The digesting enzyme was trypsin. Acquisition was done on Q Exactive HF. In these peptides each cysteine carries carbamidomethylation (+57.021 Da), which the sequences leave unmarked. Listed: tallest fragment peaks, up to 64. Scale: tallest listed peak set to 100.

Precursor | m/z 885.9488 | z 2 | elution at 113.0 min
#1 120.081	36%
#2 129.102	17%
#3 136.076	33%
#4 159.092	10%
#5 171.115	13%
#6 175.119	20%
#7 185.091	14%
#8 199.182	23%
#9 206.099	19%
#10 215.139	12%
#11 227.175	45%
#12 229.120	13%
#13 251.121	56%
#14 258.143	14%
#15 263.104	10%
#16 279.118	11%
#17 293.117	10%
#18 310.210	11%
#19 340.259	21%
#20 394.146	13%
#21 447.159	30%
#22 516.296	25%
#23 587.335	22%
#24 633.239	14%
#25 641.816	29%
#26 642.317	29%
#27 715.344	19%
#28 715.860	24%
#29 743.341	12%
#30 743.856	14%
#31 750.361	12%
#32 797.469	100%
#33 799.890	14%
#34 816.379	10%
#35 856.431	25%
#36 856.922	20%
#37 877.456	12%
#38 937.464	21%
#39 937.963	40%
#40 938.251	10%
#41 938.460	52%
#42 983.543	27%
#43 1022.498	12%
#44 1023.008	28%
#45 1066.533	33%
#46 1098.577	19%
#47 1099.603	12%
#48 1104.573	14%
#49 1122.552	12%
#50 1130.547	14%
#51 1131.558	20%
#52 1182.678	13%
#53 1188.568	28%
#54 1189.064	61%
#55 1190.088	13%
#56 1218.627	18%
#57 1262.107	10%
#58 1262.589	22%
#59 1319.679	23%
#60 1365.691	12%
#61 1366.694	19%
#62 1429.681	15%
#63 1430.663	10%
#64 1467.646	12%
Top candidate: LDIPSM[Oxidation]DWPIAPFPR
How sure: 0.99
Competing matches: none
Mods: oxidation on M6; Intensity explained: 28%; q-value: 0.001; Stretches of unproven order: L1-D2, P4-M6, P9-I10, P12-P14
Annotated peaks: {"y7": 797.469, "imm F": 120.081, "internal PSM[Oxidation]D": 447.159, "y8": 983.543, "y4": 516.296, "y5": 587.335, "y1": 175.119, "y9": 1098.577, "y12²⁺": 715.344, "y12-CH4SO iso1": 1366.694, "y12": 1429.681, "internal PSM[Oxidation]DW": 633.239, "b2": 229.120, "y12-CH4SO": 1365.691, "imm W": 159.092}